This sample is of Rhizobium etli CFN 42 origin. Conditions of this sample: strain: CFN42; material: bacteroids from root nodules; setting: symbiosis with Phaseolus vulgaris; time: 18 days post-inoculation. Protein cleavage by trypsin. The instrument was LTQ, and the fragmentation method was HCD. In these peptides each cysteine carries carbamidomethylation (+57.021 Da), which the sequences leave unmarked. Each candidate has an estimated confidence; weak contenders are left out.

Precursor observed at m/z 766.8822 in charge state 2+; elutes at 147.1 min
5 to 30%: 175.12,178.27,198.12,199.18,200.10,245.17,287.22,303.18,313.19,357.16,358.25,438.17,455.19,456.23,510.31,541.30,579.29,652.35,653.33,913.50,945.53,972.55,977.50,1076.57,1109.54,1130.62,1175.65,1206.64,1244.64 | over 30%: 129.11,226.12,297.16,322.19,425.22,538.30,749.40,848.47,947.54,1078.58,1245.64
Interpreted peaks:
- y1, 175.12
- y2, 303.18
- y4, 579.29
- y6, 749.40
- y7, 848.47
- y8, 947.54
- y9, 1078.58
- y10, 1206.64
- y11^2+, 652.35
- b4, 455.19
- b4-17, 438.17
- internal-PQM, 357.16
- internal-PQMV, 456.23
Best candidate: DNPQMVVGIFEQR
Estimated confidence: 99%
Calculated monoisotopic mass: 1531.7453 Da
Matched intensity: 36%
Bond coverage: 9 of 12
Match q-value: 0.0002
Species: Rhizobium etli